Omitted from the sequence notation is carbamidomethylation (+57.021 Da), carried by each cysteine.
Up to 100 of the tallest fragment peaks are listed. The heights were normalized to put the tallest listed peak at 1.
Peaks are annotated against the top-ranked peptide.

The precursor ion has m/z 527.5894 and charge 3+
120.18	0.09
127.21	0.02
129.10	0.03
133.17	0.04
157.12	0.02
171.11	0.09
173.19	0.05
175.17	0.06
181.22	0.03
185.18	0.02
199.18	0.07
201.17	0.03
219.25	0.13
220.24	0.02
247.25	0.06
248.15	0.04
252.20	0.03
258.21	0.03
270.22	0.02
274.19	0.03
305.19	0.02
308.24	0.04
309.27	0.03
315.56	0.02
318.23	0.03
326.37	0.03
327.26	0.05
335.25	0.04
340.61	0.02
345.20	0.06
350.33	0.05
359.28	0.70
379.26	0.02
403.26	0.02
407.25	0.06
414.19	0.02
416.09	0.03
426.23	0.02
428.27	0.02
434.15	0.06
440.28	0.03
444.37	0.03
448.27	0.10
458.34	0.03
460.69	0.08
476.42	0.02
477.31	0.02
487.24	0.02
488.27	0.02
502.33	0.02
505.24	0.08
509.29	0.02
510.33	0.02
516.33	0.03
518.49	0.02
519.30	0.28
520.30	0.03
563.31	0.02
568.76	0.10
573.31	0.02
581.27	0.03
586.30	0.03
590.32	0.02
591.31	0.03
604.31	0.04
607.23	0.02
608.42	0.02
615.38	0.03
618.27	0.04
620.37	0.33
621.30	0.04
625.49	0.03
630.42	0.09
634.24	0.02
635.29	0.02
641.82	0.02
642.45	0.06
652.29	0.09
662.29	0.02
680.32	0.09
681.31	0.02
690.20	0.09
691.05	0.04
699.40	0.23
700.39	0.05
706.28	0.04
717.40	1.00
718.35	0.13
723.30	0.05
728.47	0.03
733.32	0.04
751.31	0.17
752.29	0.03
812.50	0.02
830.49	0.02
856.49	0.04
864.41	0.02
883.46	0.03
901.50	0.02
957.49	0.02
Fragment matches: y1 +R at 175.17, y2 +C at 335.25, y3 +L at 448.27, y4 +A at 519.30, y5 +T at 620.37, y6 +P at 717.40, y6 2+ at 359.28, y7 +L at 830.49, y8 +A at 901.50, b2 +VF at 247.25, b3 +C at 407.25, b6 +SGE at 680.32, b7 +A at 751.31, b8 +L at 864.41, y1-H2O at 157.12, y4-NH3 at 502.33, y6-H2O at 699.40, a2 at 219.25, a6 at 652.29, F immonium at 120.18, y4 13C at 520.30, y5 13C at 621.30, b6 13C at 681.31, y6 13C at 718.35, b7 13C at 752.29
Plausible peptides:
  VFCSGEALPTALCR - very strong, 99%
Formula: C67H109N19O21S2
Precursor mass error: -1.5 ppm
Cleavages seen: 10 of 13
Residues whose order the peaks leave open: V1-F2, S4-E6

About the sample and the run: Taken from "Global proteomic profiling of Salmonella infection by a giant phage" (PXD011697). Sample conditions: organism: Salmonella enterica serovar Typhimurium; material: cells; medium: M9CA medium with glucose. Protease for the digest: trypsin. Spectra from Orbitrap Fusion Lumos. Fragment m/z values are accurate only to about 0.5.